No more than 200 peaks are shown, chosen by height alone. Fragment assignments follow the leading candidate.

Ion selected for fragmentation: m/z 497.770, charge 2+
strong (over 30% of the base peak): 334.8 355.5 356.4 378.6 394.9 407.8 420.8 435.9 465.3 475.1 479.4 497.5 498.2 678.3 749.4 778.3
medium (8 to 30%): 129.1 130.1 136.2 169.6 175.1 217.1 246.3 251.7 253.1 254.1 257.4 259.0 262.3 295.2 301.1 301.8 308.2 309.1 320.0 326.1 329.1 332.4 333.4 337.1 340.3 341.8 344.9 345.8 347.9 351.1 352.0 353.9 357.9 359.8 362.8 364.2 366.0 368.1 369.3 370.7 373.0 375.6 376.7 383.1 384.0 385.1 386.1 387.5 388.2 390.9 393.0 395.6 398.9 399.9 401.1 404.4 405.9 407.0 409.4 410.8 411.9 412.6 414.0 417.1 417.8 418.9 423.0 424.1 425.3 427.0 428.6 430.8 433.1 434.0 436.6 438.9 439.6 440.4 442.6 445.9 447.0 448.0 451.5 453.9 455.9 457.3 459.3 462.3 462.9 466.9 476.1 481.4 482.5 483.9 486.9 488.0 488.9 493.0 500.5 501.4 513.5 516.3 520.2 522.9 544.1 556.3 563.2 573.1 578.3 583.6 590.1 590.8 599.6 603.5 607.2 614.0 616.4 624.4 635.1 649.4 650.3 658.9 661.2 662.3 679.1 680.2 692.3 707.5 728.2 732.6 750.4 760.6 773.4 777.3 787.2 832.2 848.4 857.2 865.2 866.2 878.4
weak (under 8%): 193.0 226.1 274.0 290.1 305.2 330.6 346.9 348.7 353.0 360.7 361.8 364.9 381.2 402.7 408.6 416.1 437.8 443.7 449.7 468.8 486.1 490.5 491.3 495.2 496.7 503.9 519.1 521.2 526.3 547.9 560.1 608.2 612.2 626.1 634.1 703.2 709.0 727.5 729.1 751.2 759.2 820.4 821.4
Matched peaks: none
Best candidate: not identified

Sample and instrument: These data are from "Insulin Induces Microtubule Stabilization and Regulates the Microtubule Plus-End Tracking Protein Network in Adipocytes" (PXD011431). Species listed for the study: Rattus norvegicus and Mus musculus. Fragments were measured at unit resolution, so match them within 0.5 m/z.